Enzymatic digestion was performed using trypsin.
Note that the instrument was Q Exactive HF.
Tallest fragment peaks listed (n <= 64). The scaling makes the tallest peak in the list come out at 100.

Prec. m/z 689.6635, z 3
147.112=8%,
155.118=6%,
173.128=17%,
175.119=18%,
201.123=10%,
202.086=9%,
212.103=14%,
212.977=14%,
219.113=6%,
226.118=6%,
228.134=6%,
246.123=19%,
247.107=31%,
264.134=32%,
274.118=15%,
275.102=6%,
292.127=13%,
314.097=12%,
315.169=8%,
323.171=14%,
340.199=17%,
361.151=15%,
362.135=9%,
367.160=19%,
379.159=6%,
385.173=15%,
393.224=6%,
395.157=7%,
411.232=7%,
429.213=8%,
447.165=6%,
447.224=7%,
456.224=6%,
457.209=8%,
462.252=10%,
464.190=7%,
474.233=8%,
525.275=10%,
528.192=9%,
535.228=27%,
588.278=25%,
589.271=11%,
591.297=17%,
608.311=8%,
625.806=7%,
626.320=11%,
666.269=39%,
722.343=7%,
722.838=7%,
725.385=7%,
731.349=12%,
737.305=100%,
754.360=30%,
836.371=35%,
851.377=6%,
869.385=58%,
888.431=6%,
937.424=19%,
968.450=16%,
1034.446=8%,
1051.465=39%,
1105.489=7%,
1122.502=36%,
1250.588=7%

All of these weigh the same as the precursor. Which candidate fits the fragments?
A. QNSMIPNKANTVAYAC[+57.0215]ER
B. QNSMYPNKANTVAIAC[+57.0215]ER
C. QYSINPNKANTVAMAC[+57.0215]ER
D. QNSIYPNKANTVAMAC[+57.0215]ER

Choice C, QYSINPNKANTVAMAC[+57.0215]ER. Matched b and y ions by option: 4 for A, 3 for B, 15 for C and 12 for D.

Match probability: 99%
Peak identities: 175.119 y1 +R; 464.190 y3 +C[+57.0215]E; 535.228 y4 +A; 666.269 y5 +M; 737.305 y6 +A; 836.371 y7 +V; 937.424 y8 +T; 1051.465 y9 +N; 1122.502 y10 +A; 1250.588 y11 +K; 625.806 y11++; 731.349 y13++ +PN; 888.431 y16++ +SIN; 292.127 b2 +QY; 379.159 b3 +S; 447.165 y3-NH3; 1034.446 y9-NH3; 1105.489 y10-NH3; 722.343 y13-H2O++; 722.838 y13-NH3++; 274.118 b2-H2O; 275.102 b2-NH3; 361.151 b3-H2O; 362.135 b3-NH3; 474.233 b4-H2O; 588.278 b5-H2O; 589.271 b5-NH3; 264.134 a2; 173.128 int. SI-CO; 201.123 int. SI; 212.103 int. NP; 228.134 int. IN; 340.199 int. PNK; 411.232 int. PNKA; 525.275 int. PNKAN; 626.320 int. PNKANT